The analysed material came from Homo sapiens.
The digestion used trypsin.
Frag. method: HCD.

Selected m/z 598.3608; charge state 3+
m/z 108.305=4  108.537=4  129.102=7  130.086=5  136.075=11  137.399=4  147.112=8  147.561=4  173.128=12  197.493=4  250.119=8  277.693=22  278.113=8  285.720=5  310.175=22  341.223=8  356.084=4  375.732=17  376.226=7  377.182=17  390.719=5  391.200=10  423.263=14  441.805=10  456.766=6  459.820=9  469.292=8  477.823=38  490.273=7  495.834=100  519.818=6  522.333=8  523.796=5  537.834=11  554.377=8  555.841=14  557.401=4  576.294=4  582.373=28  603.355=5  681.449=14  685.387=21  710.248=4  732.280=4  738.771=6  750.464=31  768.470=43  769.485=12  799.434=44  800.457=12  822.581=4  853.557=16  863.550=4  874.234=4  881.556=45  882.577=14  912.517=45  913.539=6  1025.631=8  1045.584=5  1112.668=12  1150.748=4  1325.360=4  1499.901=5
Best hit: LQRAIVSILNYVIYK
Confidence: 99%
Also possible: none found
Modifications: none
Molecular formula: C85H141N21O21
Error: -0.3 ppm
Explained intensity: 54%
Bonds covered: 11 of 14
From protein: Protein mono-ADP-ribosyltransferase PARP9 (PARP9, Q8IXQ6)
Protein positions: 213-227
Taxon: Homo sapiens
Order taken from the database: L1-A4
Ion assignments: y1+ at 147.112; y2+ at 310.175; y3+ at 423.263; y4+ at 522.333; y5+ at 685.387; y6+ at 799.434; y7+ at 912.517; y7++ at 456.766; b4+ at 469.292; b5+ at 582.373; b6+ at 681.449; b6++ at 341.223; b7+ at 768.470; b8+ at 881.556; y1-H2O+ at 129.102; y1-NH3+ at 130.086; b7-H2O+ at 750.464; b7-H2O++ at 375.732; b7-NH3++ at 376.226; b8-H2O+ at 863.550; a5+ at 554.377; a8+ at 853.557; NY-CO internal at 250.119; NY internal at 278.113; NYV internal at 377.182; LNY internal at 391.200; imm(Y) at 136.075